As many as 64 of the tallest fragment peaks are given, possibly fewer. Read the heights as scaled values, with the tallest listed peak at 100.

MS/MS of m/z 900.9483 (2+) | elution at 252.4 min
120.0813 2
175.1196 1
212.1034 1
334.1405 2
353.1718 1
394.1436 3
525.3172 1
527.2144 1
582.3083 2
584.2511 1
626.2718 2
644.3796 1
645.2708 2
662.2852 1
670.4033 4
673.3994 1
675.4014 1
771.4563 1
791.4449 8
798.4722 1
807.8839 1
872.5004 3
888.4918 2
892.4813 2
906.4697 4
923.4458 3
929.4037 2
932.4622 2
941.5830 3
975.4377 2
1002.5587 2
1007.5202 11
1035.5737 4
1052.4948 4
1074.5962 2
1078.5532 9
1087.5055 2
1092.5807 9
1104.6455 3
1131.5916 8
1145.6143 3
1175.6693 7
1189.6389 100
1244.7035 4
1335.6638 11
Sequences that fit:
1) FMDAFPGYTTPLWVR - 99%
Chemical formula: C87H121N19O21S
Calculated mass: 1799.8705 Da
Error: +6.4 ppm
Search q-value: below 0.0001
Measured neutral mass: 1799.882 Da
Peak assignments:
- imm(F), 120.0813
- y1, 175.1196
- internal DAF, 334.1405
- b3, 394.1436
- y5, 670.4033
- y6, 771.4563
- y7, 872.5004
- y8, 1035.5737
- y9, 1092.5807
- y10, 1189.6389

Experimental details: Species in the dataset: Homo sapiens and Toxoplasma gondii RH. Sample details: strain: RH AP2XII-1 mAID / AP2XI-2 mAID; material: infected human foreskin fibroblast cells; genotype: AP2XII-1 and AP2XI-2 conditional double knockdown (auxin-inducible degron); treatment: indole-3-acetic acid (AP2 depletion); time: 48 h; medium: DMEM with 10% fetal bovine serum. The digestion used trypsin. Spectra were acquired on Q Exactive HF.